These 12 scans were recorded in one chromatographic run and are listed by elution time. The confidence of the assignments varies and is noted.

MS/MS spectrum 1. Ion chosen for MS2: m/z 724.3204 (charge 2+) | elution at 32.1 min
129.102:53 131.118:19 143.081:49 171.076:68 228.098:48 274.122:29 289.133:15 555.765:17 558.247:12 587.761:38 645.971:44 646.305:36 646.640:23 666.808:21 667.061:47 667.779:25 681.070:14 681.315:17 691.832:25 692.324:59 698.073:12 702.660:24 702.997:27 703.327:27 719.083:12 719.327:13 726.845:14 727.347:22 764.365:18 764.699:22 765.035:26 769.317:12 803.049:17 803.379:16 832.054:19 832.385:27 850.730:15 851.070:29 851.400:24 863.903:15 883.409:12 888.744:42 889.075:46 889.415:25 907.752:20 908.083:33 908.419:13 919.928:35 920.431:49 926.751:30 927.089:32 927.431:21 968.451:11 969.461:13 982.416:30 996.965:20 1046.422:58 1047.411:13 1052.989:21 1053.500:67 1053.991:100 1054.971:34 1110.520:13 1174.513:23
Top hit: LC(cam)KGGYSDSM(ox)SAR
Estimated probability: 90%
Other contenders: none found
Labelled peaks: b2+ at 274.12 | y11-CH4SO++ at 555.77 | y11++ at 587.76 | y12++ at 667.78 | precursor-CH4SO++ at 692.32 | y7+ at 769.32 | y10+ at 1046.42 | y11-CH4SO+ at 1110.52 | y11+ at 1174.51

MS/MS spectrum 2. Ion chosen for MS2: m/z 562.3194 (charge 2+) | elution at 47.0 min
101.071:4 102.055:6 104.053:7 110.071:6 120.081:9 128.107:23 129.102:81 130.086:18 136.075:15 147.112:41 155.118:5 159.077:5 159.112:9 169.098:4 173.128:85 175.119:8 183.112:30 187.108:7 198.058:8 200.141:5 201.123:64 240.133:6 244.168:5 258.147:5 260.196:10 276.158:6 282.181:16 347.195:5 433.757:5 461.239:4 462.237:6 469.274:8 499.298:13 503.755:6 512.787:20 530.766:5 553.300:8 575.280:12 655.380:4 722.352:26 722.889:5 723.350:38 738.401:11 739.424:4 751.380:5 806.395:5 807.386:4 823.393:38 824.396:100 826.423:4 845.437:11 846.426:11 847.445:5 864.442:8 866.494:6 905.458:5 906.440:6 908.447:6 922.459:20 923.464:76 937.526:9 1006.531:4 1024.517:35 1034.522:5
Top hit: VSAKDYSIIK
Estimated probability: 99%
Other contenders: none found
Labelled peaks: y1-H2O+ at 129.10 | y1-NH3+ at 130.09 | immonium Y at 136.08 | y1+ at 147.11 | a2+ at 159.11 | b2-H2O+ at 169.10 | b2+ at 187.11 | b3-H2O+ at 240.13 | b3+ at 258.15 | y2+ at 260.20 | y7++ at 433.76 | y8++ at 469.27 | y9++ at 512.79 | y6+ at 738.40 | b8-H2O+ at 846.43 | b8+ at 864.44 | y7+ at 866.49 | y8+ at 937.53
Probably co-isolated: VTVTFNNAEK [z=2] - b2+ at 201.12 | y3+ at 347.20 | y5+ at 575.28 | y7+ at 823.39 | y8+ at 922.46

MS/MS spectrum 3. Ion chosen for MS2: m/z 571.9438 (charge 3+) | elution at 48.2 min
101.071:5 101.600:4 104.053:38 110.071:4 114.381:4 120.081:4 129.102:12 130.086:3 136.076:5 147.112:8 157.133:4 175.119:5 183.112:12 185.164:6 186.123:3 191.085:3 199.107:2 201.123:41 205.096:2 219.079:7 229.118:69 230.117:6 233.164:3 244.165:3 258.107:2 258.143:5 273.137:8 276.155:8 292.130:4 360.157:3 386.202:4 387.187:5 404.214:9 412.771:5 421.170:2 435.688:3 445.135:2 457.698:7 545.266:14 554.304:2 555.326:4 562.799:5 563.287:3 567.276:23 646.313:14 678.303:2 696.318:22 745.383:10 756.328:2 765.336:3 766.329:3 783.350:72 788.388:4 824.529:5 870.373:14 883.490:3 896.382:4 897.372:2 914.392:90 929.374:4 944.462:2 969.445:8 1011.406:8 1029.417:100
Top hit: IFHGDADNVVTPEGSR
Estimated probability: 90%
Other contenders: none found
Labelled peaks: immonium H at 110.07 | immonium F at 120.08 | y1+ at 175.12 | a2+ at 233.16 | y5++ at 273.14 | b8++ at 435.69 | y5+ at 545.27 | y6+ at 646.31 | y7+ at 745.38 | b7+ at 756.33 | b8+ at 870.37 | b9+ at 969.45
Probably co-isolated: IDMSEYQEK [z=2] - y1+ at 147.11 | b2+ at 229.12 | y2+ at 276.16 | b3+ at 360.16 | y3+ at 404.21 | y4+ at 567.28 | y5+ at 696.32 | y6+ at 783.35 | y7+ at 914.39 | y8+ at 1029.42

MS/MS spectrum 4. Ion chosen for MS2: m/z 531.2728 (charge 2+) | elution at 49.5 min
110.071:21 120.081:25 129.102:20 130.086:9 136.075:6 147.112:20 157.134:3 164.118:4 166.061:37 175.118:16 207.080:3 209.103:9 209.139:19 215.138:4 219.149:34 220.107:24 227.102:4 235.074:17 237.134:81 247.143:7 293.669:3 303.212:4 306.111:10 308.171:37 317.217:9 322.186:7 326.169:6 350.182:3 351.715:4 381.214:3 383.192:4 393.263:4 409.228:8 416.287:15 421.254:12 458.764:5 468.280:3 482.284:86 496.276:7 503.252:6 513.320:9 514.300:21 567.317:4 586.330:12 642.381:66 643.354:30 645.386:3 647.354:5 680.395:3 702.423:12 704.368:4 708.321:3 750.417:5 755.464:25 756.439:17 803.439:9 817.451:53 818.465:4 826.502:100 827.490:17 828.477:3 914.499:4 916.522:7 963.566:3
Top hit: M(ox)SALGPGGLSR
Estimated probability: 90%
Other contenders: none found
Labelled peaks: y1+ at 175.12 | a2+ at 207.08 | b2+ at 235.07 | y6++ at 293.67 | b3+ at 306.11 | y7++ at 322.19 | y6+ at 586.33 | y7+ at 643.35 | y8+ at 756.44 | y10+ at 914.50
Probably co-isolated: VHAIPEVGIK [z=2] - y1+ at 147.11 | b2+ at 237.13 | b3+ at 308.17 | y3+ at 317.22 | y4+ at 416.29 | b4+ at 421.25 | y6+ at 642.38 | b6+ at 647.35 | y7+ at 755.46 | b8+ at 803.44 | y8+ at 826.50 | b9+ at 916.52 | y9+ at 963.57

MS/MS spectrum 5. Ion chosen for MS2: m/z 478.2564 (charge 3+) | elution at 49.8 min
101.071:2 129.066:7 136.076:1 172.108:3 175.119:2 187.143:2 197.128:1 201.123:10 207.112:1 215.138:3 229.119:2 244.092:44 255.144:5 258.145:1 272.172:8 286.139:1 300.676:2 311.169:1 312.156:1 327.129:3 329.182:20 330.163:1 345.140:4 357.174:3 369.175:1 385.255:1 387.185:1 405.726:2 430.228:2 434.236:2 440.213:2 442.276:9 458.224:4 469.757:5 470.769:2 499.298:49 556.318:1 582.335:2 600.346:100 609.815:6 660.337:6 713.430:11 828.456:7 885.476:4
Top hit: ITYDQDRVPIGR
Estimated probability: 90%
Other contenders: none found
Labelled peaks: immonium Q at 101.07 | immonium Y at 136.08 | y1+ at 175.12 | a2+ at 187.14 | b2-H2O+ at 197.13 | b2+ at 215.14 | y4+ at 442.28 | y8++ at 470.77 | y10++ at 609.82 | y11++ at 660.34
Probably co-isolated: AGDITGGLPR [z=2] - b2+ at 129.07 | b3+ at 244.09 | y2+ at 272.17 | b4+ at 357.17 | y3+ at 385.26 | b5+ at 458.22 | y5+ at 499.30 | y6+ at 600.35 | y7+ at 713.43 | y8+ at 828.46 | y9+ at 885.48

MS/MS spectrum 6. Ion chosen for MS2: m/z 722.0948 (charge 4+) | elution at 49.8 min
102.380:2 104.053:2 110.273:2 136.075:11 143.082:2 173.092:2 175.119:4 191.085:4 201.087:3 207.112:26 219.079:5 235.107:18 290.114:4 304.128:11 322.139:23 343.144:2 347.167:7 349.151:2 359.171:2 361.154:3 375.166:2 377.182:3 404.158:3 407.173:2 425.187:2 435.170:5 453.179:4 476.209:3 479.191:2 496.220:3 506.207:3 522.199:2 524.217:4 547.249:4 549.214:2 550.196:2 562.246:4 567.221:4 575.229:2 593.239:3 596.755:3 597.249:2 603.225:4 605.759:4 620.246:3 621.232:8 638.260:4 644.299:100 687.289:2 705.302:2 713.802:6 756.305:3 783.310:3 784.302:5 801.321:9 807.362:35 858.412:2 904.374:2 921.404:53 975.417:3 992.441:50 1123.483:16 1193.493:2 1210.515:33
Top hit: AELEYIEQDKHEEGAAPVVEEKDEK
Estimated probability: 60%
Other contenders: none found
Labelled peaks: immonium Y at 136.08 | a2+ at 173.09 | b2+ at 201.09 | y7-H2O+ at 858.41
Probably co-isolated: AYSMANYPAEGDR [z=2] - y1+ at 175.12 | b2+ at 235.11 | b3+ at 322.14 | y3+ at 347.17 | b4+ at 453.18 | y4+ at 476.21 | b5+ at 524.22 | y5+ at 547.25 | b6+ at 638.26 | y6+ at 644.30 | b7+ at 801.32 | y7+ at 807.36 | y8+ at 921.40 | y9+ at 992.44 | y10+ at 1123.48 | y11+ at 1210.52

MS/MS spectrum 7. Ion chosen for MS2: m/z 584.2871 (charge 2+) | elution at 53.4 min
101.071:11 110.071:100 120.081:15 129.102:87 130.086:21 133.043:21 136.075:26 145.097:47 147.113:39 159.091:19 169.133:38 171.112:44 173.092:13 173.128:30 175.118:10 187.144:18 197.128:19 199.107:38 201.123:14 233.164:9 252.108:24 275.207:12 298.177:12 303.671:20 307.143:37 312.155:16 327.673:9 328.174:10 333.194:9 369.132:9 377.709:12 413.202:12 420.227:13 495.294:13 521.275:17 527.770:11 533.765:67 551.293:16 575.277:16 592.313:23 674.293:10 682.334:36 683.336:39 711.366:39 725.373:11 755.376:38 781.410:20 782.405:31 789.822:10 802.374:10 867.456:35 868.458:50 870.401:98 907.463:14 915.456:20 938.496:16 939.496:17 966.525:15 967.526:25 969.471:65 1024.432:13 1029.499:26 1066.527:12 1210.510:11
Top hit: TPVDYATLC(cam)K
Estimated probability: 99%
Other contenders: none found
Labelled peaks: y1-H2O+ at 129.10 | y1-NH3+ at 130.09 | immonium C(cam) at 133.04 | immonium Y at 136.08 | y1+ at 147.11 | a2+ at 171.11 | b2+ at 199.11 | b3+ at 298.18 | y2+ at 307.14 | internal-PVD at 312.16 | b4+ at 413.20 | y3+ at 420.23 | y4+ at 521.28 | y9++ at 533.77 | y5+ at 592.31 | y6+ at 755.38 | y7+ at 870.40 | y8+ at 969.47 | y9+ at 1066.53
Probably co-isolated: SLVHNMVVGVSEGYKK [z=3] - b2+ at 201.12 | y2+ at 275.21 | y4+ at 495.29 | b5+ at 551.29 | b6+ at 682.33 | y6+ at 711.37 | y8+ at 867.46 | y9+ at 966.53

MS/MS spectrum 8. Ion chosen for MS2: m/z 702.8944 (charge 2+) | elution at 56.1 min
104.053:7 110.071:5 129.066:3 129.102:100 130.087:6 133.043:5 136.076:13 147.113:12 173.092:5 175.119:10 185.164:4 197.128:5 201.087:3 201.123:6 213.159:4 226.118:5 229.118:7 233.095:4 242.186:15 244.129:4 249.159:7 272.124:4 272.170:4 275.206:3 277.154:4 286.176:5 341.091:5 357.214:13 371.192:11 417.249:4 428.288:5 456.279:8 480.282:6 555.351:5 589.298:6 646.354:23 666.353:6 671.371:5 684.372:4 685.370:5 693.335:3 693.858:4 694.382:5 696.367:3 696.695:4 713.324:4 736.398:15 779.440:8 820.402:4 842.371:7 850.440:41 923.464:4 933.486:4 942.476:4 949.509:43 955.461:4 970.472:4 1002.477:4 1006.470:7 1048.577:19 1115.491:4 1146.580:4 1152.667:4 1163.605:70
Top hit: LKDVVNGYVLER
Estimated probability: 99%
Other contenders: none found
Labelled peaks: immonium Y at 136.08 | y1+ at 175.12 | internal-VL-CO at 185.16 | internal-VL at 213.16 | b2+ at 242.19 | internal-KD at 244.13 | b3+ at 357.21 | y3+ at 417.25 | a4+ at 428.29 | b4+ at 456.28 | b5+ at 555.35 | y11++ at 646.35 | precursor-NH3++ at 694.38 | y6+ at 736.40 | y7+ at 850.44 | y8+ at 949.51 | y9+ at 1048.58 | y10-NH3+ at 1146.58 | y10+ at 1163.61

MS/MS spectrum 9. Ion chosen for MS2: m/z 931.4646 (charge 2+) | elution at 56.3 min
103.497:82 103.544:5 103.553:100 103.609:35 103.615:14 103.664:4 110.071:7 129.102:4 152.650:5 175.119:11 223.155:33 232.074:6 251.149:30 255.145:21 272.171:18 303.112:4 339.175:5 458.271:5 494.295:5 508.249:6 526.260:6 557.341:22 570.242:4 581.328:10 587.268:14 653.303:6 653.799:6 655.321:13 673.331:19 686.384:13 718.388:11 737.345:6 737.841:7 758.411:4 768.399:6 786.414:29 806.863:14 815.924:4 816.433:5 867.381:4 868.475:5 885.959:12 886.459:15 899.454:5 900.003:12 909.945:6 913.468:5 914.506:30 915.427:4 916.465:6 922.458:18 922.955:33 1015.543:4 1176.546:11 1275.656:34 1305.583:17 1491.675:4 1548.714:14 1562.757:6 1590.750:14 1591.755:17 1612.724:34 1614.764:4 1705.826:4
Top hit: AC(cam)AGARPYSIEEVSVPR
Estimated probability: 99%
Other contenders: none found
Labelled peaks: y1+ at 175.12 | b2+ at 232.07 | y2-NH3+ at 255.15 | y2+ at 272.17 | b3+ at 303.11 | y4+ at 458.27 | y5+ at 557.34 | b6-NH3+ at 570.24 | b6+ at 587.27 | b12++ at 653.30 | b12++ iso1 at 653.80 | y6+ at 686.38 | b14-H2O++ at 737.35 | b14-NH3++ at 737.84 | y15++ at 815.92 | y15++ iso1 at 816.43 | precursor-H2O++ at 922.46 | precursor-NH3++ at 922.96 | y9+ at 1015.54 | b11+ at 1176.55 | y11+ at 1275.66 | b12+ at 1305.58 | b14+ at 1491.68 | a15+ at 1562.76 | b15+ at 1590.75 | b15+ iso1 at 1591.76

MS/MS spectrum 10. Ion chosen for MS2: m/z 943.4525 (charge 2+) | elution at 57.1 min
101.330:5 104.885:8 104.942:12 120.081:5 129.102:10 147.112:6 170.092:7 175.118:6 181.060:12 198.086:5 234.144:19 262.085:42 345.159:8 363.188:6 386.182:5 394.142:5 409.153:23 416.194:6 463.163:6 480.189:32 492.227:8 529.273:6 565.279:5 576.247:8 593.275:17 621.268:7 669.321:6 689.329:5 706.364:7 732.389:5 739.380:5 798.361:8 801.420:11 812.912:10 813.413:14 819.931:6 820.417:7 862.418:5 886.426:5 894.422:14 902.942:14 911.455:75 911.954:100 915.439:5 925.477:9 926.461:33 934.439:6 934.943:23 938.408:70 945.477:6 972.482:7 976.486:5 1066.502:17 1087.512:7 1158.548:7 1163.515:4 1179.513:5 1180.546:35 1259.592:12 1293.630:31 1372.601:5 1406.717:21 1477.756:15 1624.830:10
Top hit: NM(ox)FALLNKPGYEEESK
Estimated probability: 99%
Other contenders: none found
Labelled peaks: immonium F at 120.08 | y1-H2O+ at 129.10 | y1+ at 147.11 | b2-CH4SO+ at 198.09 | y2+ at 234.14 | b2+ at 262.09 | y3+ at 363.19 | b3+ at 409.15 | b4-CH4SO+ at 416.19 | b4-NH3+ at 463.16 | b4+ at 480.19 | y4+ at 492.23 | b5-CH4SO+ at 529.27 | a5+ at 565.28 | b5-NH3+ at 576.25 | b5+ at 593.28 | y5+ at 621.27 | b6-NH3+ at 689.33 | b6+ at 706.36 | y13++ at 739.38 | y14++ at 812.91 | y14++ iso1 at 813.41 | y15++ at 886.43 | precursor-CH4SO++ at 911.46 | precursor-CH4SO++ iso1 at 911.95 | precursor-H2O++ at 934.44 | precursor-NH3++ at 934.94 | y8+ at 938.41 | y9+ at 1066.50 | y10-NH3+ at 1163.52 | y10+ at 1180.55 | y11+ at 1293.63 | y12+ at 1406.72 | y13+ at 1477.76 | y14+ at 1624.83

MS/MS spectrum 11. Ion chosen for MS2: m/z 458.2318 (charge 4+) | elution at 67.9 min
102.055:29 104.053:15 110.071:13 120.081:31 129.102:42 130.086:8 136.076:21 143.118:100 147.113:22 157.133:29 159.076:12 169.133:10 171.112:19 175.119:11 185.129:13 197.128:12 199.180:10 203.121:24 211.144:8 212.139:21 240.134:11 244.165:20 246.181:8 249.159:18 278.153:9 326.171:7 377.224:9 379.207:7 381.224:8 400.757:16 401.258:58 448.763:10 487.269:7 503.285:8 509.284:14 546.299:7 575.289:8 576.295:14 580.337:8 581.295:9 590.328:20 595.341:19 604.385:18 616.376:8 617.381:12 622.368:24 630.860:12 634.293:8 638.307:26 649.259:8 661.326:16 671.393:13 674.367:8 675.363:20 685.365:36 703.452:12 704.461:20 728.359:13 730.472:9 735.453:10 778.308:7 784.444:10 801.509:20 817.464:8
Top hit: GIEYKDMEELLQHPK
Estimated probability: 99%
Other contenders: none found
Labelled peaks: immonium E at 102.06 | immonium M at 104.05 | immonium H at 110.07 | y1-H2O+ at 129.10 | y1-NH3+ at 130.09 | immonium Y at 136.08 | a2+ at 143.12 | y1+ at 147.11 | b2+ at 171.11 | y2+ at 244.17 | internal-LQH at 379.21 | y3+ at 381.22 | y4+ at 509.28 | y5+ at 622.37 | b11++ at 661.33 | y6+ at 735.45

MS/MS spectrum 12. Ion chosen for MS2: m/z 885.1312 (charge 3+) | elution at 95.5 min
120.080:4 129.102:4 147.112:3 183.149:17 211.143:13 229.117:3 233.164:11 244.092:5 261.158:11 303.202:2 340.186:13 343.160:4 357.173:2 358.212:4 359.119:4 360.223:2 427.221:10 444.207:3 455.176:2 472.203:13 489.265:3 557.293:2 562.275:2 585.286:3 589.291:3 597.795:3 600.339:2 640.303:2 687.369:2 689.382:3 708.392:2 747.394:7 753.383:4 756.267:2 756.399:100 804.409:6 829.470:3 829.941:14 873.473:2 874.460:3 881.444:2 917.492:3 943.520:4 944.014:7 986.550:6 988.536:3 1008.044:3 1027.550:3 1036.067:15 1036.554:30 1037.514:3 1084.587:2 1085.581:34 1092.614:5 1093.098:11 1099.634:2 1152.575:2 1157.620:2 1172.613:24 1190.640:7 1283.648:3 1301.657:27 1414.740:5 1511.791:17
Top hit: REDAPAIQNQAASTTLGDIDALAALK
Estimated probability: 90%
Other contenders: none found
Labelled peaks: y1-H2O+ at 129.10 | y1+ at 147.11 | b10++ at 562.28 | b11++ at 597.80 | b6+ at 640.30 | b7+ at 753.38 | y17++ at 829.94 | b8+ at 881.44 | y10+ at 986.55 | y11+ at 1099.63

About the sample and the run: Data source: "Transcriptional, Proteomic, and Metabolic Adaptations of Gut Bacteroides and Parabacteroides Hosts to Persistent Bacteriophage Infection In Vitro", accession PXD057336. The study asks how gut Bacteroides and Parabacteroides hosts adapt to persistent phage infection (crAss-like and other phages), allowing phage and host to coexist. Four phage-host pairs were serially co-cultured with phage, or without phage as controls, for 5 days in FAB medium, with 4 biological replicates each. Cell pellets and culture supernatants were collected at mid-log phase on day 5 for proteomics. Protease: trypsin. The peptide ions were fragmented by HCD; the mass spectrometer was Orbitrap Exploris 480.